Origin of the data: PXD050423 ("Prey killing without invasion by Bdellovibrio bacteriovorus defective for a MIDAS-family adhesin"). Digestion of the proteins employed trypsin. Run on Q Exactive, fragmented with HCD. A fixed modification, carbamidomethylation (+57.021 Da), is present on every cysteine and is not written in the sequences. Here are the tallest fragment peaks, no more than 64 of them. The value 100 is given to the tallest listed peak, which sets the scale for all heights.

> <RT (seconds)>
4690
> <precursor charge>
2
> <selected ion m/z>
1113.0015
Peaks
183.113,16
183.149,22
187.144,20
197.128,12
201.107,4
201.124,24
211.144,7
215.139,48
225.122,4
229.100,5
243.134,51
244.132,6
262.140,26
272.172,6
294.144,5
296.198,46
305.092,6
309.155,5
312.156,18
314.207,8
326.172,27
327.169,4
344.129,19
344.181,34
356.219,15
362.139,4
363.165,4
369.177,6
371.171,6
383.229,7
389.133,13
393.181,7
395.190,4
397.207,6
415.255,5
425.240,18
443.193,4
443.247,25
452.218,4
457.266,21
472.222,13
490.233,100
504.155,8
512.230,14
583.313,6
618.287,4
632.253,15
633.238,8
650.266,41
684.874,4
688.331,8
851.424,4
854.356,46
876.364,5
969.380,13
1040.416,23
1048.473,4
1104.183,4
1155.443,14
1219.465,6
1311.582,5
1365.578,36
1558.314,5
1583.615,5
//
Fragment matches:
262.14	y2
393.18	y3
490.23	y4
650.27	y5
854.36	y7
969.38	y8
1040.42	y9
1155.44	y10
1365.58	y12
201.12	b2
314.21	b3
443.25	b4
244.13	y2-H2O
472.22	y4-H2O
632.25	y5-H2O
633.24	y5-NH3
183.11	b2-H2O
296.20	b3-H2O
425.24	b4-H2O
415.26	a4
183.15	int PI-CO
187.14	int TL-CO
197.13	int TL-H2O
201.11	int PM-CO
211.14	int PI
215.14	int TL
225.12	int LE-H2O
229.10	int PM
243.13	int LE
305.09	int SGC
326.17	int PID
344.13	int PMD
344.18	int TLE
356.22	int LEL
371.17	int CPI
389.13	int CPM
397.21	int PIDA
457.27	int TLEL
504.16	int CPMD
Best hit: VTLELSGCPIDADGFCPMDK 99%
Mods: only the fixed ones | Elemental formula: C94H149N23O33S3 | Cleavages seen: 12 of 19 | Precursor neutral mass: 2223.988 Da | Order taken from the database: V1-T2, L5-C8, P9-I10, G14-F15, D19-K20